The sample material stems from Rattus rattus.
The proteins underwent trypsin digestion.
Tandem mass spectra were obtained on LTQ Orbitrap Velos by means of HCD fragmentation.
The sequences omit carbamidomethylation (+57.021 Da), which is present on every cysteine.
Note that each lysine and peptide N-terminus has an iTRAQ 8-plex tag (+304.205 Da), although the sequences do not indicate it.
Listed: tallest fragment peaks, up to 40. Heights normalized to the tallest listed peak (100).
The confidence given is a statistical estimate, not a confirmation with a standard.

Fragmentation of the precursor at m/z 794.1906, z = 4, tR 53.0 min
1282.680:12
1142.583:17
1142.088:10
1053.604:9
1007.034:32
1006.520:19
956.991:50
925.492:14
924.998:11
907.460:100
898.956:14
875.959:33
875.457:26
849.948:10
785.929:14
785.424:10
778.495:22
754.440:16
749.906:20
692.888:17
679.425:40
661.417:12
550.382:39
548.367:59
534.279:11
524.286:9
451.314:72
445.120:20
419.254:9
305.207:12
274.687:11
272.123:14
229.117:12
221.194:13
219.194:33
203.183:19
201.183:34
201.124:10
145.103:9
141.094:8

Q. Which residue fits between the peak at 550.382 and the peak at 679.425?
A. The distance between the peaks is 129.043, which fits the residue mass of glutamate (E), 129.043.

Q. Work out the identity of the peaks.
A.
201.124  int(SI)
229.117  int(DL)
272.123  int(VGD)
305.207  whole tag
419.254  b1
451.314  y1
550.382  y2
661.417  y3-18
679.425  y3
692.888  b7^2+
749.906  b8^2+
778.495  y4
785.424  b9^2+
785.929  b9^2+ isotope
849.948  b10^2+
898.956  b11-17^2+
907.460  b11^2+
956.991  b12^2+
1006.520  b13^2+
1007.034  b13^2+ isotope
1142.088  b16^2+
1142.583  b16^2+ isotope

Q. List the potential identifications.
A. {"NGEKM(+15.99)SINAEDVVVGDLVEVK": "secure, 99%"}

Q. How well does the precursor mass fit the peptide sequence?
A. Computed m/z 794.1927, giving -2.7 ppm error.

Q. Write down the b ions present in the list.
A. b1, b7, b8, b9, b10, b11, b12, b13 and b16.

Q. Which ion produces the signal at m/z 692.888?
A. mz=692.888; ion=b7^2+; description=the first 7 residues (NGEKMSI), charge 2+